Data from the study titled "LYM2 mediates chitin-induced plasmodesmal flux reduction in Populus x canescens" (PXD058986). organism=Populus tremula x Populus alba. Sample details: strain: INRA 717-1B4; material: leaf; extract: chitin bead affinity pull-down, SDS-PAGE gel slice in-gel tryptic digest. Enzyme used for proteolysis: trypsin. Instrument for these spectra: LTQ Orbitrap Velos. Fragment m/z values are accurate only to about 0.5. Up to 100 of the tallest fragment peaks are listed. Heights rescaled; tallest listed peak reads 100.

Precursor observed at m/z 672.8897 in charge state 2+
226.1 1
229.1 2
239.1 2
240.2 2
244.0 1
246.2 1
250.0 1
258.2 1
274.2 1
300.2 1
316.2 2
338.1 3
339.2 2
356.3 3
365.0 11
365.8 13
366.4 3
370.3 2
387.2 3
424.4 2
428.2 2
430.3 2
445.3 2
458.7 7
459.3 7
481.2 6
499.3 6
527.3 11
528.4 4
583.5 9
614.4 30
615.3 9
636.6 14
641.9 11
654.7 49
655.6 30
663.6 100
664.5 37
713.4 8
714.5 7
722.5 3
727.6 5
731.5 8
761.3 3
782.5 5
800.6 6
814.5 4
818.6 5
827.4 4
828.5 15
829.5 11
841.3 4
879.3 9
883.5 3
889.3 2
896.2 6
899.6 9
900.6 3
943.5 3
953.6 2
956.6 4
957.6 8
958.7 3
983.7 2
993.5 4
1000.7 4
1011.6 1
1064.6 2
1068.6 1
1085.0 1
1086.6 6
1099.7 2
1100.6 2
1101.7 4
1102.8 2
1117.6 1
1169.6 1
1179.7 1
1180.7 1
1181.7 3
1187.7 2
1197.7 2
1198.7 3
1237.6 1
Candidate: GSVTTATLSPALVK, probability 0.99
Elemental formula: C59H105N15O20 | Calculated monoisotopic mass: 1343.7660 Da | Precursor mass error: -0.9 ppm | Explained intensity: 42% | Cleavages seen: 10 of 13 | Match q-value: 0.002 | Protein: Elongation factor Ts, mitochondrial (EFTS, A0A4U5QKI1) | Neutral mass: 1343.765 Da | Specificity: one end was not made by the enzyme | Order taken from the database: G1-V3, A11-L12
Labelled peaks: 229.1 [y2-17] | 246.2 [y2] | 428.2 [b5-18] | 430.3 [y4] | 499.3 [b6-18] | 527.3 [y5] | 528.4 [y5 iso1] | 614.4 [y6] | 615.3 [y6 iso1] | 663.6 [prec-18^2] | 713.4 [b8-18] | 727.6 [y7] | 731.5 [b8] | 800.6 [b9-18] | 818.6 [b9] | 828.5 [y8] | 899.6 [y9] | 900.6 [y9 iso1] | 1000.7 [y10] | 1101.7 [y11] | 1102.8 [y11 iso1] | 1198.7 [b13]